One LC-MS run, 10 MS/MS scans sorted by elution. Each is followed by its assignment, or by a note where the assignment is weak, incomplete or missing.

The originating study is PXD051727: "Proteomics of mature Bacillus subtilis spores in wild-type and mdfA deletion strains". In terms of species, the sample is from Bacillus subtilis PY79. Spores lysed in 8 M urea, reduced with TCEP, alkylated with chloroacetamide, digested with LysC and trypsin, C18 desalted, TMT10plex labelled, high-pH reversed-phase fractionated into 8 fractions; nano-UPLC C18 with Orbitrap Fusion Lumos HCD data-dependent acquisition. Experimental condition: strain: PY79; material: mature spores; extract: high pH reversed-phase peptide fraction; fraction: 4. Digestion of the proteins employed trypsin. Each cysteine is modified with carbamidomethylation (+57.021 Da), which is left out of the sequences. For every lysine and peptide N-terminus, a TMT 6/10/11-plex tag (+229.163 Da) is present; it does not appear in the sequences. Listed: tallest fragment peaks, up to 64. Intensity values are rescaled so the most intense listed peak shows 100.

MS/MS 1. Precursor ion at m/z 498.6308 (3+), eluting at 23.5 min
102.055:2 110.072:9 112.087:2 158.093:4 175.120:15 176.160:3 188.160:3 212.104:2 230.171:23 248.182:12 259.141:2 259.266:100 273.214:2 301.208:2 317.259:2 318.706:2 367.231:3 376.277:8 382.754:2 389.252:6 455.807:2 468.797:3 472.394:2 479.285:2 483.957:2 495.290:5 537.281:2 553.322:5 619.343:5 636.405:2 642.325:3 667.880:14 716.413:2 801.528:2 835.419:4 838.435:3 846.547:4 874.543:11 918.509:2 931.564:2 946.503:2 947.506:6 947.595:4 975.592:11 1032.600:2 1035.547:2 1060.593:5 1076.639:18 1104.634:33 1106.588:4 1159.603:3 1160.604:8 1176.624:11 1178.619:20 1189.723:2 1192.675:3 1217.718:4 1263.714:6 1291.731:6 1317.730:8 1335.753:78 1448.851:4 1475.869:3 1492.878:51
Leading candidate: AKSETELTR at M+1 (prob. 99%)
Bond coverage: 7 of 8 | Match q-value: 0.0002
Fragment matches: 102.055 [E immonium], 112.087 [R-NH3 immonium], 158.093 [y1-NH3], 175.120 [y1], 230.171 [whole tag], 259.141 [y2-NH3], 273.214 [a1], 301.208 [b1], 389.252 [y3], 619.343 [y5], 835.419 [y7], 846.547 [a4], 874.543 [b4], 947.595 [a5], 975.592 [b5], 1076.639 [a6], 1104.634 [b6], 1189.723 [a7], 1192.675 [y8], 1217.718 [b7], 1492.878 [precursor]

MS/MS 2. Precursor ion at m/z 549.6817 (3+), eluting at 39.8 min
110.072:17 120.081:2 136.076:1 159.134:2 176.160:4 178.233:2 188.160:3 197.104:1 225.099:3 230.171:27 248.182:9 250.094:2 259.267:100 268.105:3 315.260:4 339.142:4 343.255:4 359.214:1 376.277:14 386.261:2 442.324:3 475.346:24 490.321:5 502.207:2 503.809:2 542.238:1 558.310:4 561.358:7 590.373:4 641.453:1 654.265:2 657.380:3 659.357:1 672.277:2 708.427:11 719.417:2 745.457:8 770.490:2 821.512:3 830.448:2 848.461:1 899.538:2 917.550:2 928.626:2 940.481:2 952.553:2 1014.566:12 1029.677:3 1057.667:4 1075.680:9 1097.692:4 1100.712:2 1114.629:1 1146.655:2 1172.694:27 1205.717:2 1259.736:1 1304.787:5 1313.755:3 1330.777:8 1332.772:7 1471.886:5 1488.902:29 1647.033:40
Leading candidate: LVKEEN(deam)VK (prob. 99%)
Bond coverage: 7 of 7 | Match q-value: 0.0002
Fragment matches: 230.171 [whole tag], 315.260 [a1], 343.255 [b1], 376.277 [y1], 442.324 [b2], 475.346 [y2], 590.373 [y3], 719.417 [y4], 830.448 [y5-H2O], 848.461 [y5], 928.626 [b4], 1029.677 [a5], 1057.667 [b5], 1172.694 [b6], 1205.717 [y6], 1304.787 [y7], 1647.033 [precursor]

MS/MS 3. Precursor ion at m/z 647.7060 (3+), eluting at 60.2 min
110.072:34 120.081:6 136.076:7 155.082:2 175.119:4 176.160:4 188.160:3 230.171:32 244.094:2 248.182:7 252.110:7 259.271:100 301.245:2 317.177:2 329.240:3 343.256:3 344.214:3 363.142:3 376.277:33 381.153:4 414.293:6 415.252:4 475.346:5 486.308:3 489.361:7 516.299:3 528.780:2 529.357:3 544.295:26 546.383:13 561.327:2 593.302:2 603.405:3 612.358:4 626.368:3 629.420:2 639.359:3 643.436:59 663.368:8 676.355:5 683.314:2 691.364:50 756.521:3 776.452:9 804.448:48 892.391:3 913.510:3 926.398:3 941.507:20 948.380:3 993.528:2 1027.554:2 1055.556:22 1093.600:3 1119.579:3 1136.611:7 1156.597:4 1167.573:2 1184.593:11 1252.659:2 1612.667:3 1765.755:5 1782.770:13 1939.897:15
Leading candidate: NAEFIHNEIPGIK at M+1 (prob. 99%)
Bond coverage: 12 of 12 | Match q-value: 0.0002
Fragment matches: 110.072 [H immonium], 120.081 [F immonium], 155.082 [internal PG], 230.171 [whole tag], 244.094 [internal NE], 252.110 [internal HN], 344.214 [b1], 363.142 [internal HNE-H2O], 376.277 [y1], 381.153 [internal HNE], 415.252 [b2], 489.361 [y2], 516.299 [a3], 529.357 [y3-NH3], 544.295 [b3], 546.383 [y3], 643.436 [y4], 663.368 [a4], 691.364 [b4], 756.521 [y5], 776.452 [a5], 804.448 [b5], 913.510 [a6], 941.507 [b6], 1027.554 [a7], 1055.556 [b7], 1156.597 [a8], 1167.573 [b8-NH3], 1184.593 [b8]

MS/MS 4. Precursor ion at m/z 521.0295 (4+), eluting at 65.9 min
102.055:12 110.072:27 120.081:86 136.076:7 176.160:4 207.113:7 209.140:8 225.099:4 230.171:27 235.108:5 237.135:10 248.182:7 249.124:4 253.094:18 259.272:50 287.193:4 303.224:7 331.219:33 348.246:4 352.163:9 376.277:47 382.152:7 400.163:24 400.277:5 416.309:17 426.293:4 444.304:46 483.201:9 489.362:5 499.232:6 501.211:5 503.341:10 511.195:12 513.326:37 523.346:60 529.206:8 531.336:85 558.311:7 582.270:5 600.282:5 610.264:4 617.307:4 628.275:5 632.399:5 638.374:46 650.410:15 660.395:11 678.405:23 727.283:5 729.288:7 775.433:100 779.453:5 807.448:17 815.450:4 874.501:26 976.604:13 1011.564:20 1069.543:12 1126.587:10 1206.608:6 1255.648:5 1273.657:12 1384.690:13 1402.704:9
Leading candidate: TISFEFDHVHDFK at M+1 (prob. 99%)
Bond coverage: 12 of 12 | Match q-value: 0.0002
Fragment matches: 102.055 [E immonium], 110.072 [H immonium], 120.081 [F immonium], 207.113 [internal SF-CO], 209.140 [internal HV-CO], 225.099 [internal DH-CO], 230.171 [whole tag], 235.108 [internal SF], 237.135 [internal HV], 253.094 [internal DH], 303.224 [a1], 331.219 [b1], 352.163 [internal DHV], 376.277 [y1], 400.163 [internal FDH], 416.309 [a2], 426.293 [b2-H2O], 444.304 [b2], 499.232 [internal FDHV], 503.341 [a3], 513.326 [b3-H2O], 523.346 [y2], 529.206 [internal EFDH], 531.336 [b3], 638.374 [y3], 650.410 [a4], 660.395 [b4-H2O], 678.405 [b4], 775.433 [y4], 779.453 [a5], 807.448 [b5], 874.501 [y5], 1011.564 [y6], 1069.543 [b7], 1126.587 [y7], 1206.608 [b8], 1255.648 [y8-H2O], 1273.657 [y8], 1384.690 [y9-H2O], 1402.704 [y9]

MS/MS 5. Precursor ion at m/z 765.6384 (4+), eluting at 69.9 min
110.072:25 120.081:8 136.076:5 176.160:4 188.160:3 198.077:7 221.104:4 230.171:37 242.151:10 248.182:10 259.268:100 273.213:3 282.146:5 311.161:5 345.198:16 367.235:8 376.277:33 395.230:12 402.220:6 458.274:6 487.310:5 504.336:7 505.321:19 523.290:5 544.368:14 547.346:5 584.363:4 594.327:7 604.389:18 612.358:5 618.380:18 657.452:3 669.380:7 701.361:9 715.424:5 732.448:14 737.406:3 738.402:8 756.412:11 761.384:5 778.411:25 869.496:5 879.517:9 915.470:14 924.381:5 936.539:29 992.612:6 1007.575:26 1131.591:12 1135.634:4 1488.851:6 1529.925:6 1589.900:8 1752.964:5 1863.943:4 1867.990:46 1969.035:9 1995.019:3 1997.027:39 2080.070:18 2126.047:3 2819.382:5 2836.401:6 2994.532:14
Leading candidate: DGPLGSLFDKTYDEM(ox)HCNQK at M+1 (prob. 99%)
Bond coverage: 17 of 19 | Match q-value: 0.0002
Fragment matches: 110.072 [H immonium], 120.081 [F immonium], 136.076 [Y immonium], 230.171 [whole tag], 345.198 [b1], 376.277 [y1], 402.220 [b2], 487.310 [y2-NH3], 504.336 [y2], 584.363 [a4], 612.358 [b4], 618.380 [y3], 669.380 [b5], 737.406 [internal DKTY], 738.402 [b6-H2O], 756.412 [b6], 761.384 [y4-NH3], 778.411 [y4], 869.496 [b7], 915.470 [y5], 1131.591 [b9], 1488.851 [b10], 1589.900 [b11], 1752.964 [b12], 1863.943 [y11-CH4SO], 1867.990 [b13], 1969.035 [a14], 1997.027 [b14], 2080.070 [b15-CH4SO], 2126.047 [b15-H2O]

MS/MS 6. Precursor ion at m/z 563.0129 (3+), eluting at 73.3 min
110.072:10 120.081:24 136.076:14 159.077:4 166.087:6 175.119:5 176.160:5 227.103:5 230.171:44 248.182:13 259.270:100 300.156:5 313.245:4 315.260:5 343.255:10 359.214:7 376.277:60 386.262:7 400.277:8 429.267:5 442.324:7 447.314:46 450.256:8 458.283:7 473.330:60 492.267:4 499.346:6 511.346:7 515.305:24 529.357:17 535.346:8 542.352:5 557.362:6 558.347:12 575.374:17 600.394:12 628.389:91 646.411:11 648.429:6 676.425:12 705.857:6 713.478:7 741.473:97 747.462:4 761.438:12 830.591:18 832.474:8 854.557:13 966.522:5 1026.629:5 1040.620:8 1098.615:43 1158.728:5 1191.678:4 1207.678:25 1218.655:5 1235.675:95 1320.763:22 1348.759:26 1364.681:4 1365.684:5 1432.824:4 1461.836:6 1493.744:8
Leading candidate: EVGLLLADAQAK at M+1 (prob. 99%)
Bond coverage: 11 of 11 | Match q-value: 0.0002
Fragment matches: 230.171 [whole tag], 300.156 [internal LAD], 359.214 [b1], 376.277 [y1], 447.314 [y2], 458.283 [b2], 515.305 [b3], 557.362 [y3-H2O], 558.347 [y3-NH3], 575.374 [y3], 600.394 [a4], 628.389 [b4], 646.411 [y4], 713.478 [a5], 741.473 [b5], 761.438 [y5], 832.474 [y6], 854.557 [b6], 1040.620 [b8]

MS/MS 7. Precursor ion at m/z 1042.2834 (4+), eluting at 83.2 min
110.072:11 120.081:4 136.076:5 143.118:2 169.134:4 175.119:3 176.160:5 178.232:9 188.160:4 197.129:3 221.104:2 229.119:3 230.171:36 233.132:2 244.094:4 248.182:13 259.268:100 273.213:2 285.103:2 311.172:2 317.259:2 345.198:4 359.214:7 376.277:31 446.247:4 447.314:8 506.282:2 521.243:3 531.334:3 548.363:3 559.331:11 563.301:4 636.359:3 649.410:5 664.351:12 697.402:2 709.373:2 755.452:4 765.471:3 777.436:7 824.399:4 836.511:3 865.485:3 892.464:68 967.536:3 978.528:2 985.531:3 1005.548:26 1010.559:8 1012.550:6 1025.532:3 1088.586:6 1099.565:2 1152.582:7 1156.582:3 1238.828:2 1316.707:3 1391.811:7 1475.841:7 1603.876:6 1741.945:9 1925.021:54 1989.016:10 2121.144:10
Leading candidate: DTIPVETVYSEM(ox)KDN(deam)NIGEIQ(deam)ITSFSETTAK (prob. 30%) / DTIPVETVYSEM(ox)KDN(deam)N(deam)IGEIQITSFSETTAK (prob. 25%) / DTIPVETVYSEM(ox)KDN(deam)NIGEIQITSFSETTAK at M+1 (prob. 15%) / DTIPVETVYSEM(ox)KDNN(deam)IGEIQ(deam)ITSFSETTAK (prob. 10%)
Fragment matches (top candidate): 120.081 [F immonium], 136.076 [Y immonium], 230.171 [whole tag], 345.198 [b1], 376.277 [y1], 446.247 [b2], 447.314 [y2], 531.334 [a3], 548.363 [y3], 559.331 [b3], 649.410 [y4], 755.452 [b5], 865.485 [y6], 967.536 [b7-H2O], 1012.550 [y7], 1156.582 [b16++], 1316.707 [b10-H2O]

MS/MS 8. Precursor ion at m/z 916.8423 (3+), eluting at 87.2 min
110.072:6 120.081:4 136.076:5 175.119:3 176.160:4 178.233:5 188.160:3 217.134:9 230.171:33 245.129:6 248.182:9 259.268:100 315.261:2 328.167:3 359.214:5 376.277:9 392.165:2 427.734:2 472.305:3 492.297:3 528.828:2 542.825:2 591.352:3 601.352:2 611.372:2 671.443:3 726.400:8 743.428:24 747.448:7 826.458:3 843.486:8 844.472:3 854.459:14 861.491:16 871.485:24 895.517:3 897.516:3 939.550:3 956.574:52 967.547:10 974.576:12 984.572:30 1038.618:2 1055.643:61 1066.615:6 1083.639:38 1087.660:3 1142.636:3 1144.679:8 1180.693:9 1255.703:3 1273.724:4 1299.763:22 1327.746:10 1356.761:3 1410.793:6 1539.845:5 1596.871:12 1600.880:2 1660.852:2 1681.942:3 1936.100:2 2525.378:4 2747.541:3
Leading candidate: ELRDQLVPFM(ox)EGLLNKEEI at M+1 (prob. 99%)
Bond coverage: 12 of 18 | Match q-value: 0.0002
Fragment matches: 120.081 [F immonium], 217.134 [internal PF-CO], 230.171 [whole tag], 245.129 [internal PF], 359.214 [b1], 392.165 [internal PFM(ox)], 427.734 [b5-NH3++], 601.352 [internal NKE], 611.372 [b3-NH3], 726.400 [b4-NH3], 743.428 [b4], 747.448 [y4], 843.486 [y5-H2O], 844.472 [y5-NH3], 854.459 [b5-NH3], 861.491 [y5], 871.485 [b5], 956.574 [a6], 967.547 [b6-NH3], 974.576 [y6], 984.572 [b6], 1055.643 [a7], 1066.615 [b7-NH3], 1083.639 [b7], 1087.660 [y7], 1144.679 [y8], 1180.693 [b8], 1255.703 [y9-H2O], 1273.724 [y9], 1356.761 [y10-CH4SO], 1410.793 [b10-CH4SO], 1539.845 [b11-CH4SO], 1596.871 [b12-CH4SO], 1600.880 [y12-CH4SO], 1660.852 [b12]

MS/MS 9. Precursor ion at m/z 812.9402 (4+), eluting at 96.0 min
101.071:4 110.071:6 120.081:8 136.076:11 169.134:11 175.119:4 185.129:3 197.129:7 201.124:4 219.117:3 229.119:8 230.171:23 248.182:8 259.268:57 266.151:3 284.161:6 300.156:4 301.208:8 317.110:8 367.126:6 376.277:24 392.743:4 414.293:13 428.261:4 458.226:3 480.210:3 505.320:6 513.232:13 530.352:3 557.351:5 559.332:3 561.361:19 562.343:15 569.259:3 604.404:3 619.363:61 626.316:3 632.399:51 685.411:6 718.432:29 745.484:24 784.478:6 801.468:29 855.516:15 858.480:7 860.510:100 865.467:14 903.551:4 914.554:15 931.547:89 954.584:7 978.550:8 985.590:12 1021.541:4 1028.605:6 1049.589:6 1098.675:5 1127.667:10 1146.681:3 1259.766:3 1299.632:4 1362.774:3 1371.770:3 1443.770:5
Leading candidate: ALFALDAPVSGGDIGAQN(deam)GTLAIM(ox)VGGEK at M+1 (prob. 70%) / ALFALDAPVSGGDIGAQNGTLAIM(ox)VGGEK at M+2 (prob. 15%)
Either deamidation, or the instrument picked a heavier isotope.
Fragment matches (top candidate): 101.071 [Q immonium], 120.081 [F immonium], 169.134 [internal PV-CO], 185.129 [internal AL], 197.129 [internal PV], 201.124 [internal LD-CO], 229.119 [internal LD], 230.171 [whole tag], 266.151 [internal PVS-H2O], 284.161 [internal PVS], 300.156 [internal ALD], 301.208 [b1], 317.110 [internal SGGD], 376.277 [y1], 414.293 [b2], 505.320 [y2], 513.232 [internal PVSGGD], 561.361 [b3], 562.343 [y3], 604.404 [a4], 619.363 [y4], 632.399 [b4], 718.432 [y5], 745.484 [b5], 801.468 [y6-CH4SO], 860.510 [b6], 865.467 [y6], 903.551 [a7], 914.554 [y7-CH4SO], 931.547 [b7], 978.550 [y7], 985.590 [y8-CH4SO], 1028.605 [b8], 1049.589 [y8], 1098.675 [y9-CH4SO], 1127.667 [b9], 1371.770 [y12-CH4SO], 1443.770 [b13]

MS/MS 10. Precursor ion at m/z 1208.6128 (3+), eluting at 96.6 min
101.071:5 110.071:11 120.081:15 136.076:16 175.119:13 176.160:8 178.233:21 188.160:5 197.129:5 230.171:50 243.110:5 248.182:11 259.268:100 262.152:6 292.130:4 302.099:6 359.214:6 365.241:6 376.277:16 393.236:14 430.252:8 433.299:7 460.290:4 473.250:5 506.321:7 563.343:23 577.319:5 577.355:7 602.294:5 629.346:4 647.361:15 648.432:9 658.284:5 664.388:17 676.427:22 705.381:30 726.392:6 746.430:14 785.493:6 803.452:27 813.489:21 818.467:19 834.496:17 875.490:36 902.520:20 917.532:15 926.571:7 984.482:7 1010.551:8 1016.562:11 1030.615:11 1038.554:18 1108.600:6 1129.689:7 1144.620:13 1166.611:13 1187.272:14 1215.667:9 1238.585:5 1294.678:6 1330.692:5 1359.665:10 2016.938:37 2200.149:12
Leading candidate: ATGSTVGVNQADFEVYDGEIFVIM(ox)GLSGSGK at M+1 (prob. 90%)
Bond coverage: 13 of 30 | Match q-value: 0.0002
Fragment matches: 101.071 [Q immonium], 120.081 [F immonium], 136.076 [Y immonium], 230.171 [whole tag], 302.099 [internal DGE], 376.277 [y1], 433.299 [y2], 577.355 [y4], 629.346 [b5-H2O], 647.361 [b5], 664.388 [y5], 746.430 [b6], 803.452 [b7], 834.496 [y7], 902.520 [b8], 917.532 [y8-CH4SO], 1016.562 [b9], 1030.615 [y9-CH4SO], 1129.689 [y10-CH4SO], 1144.620 [b10], 1215.667 [b11], 1330.692 [b12]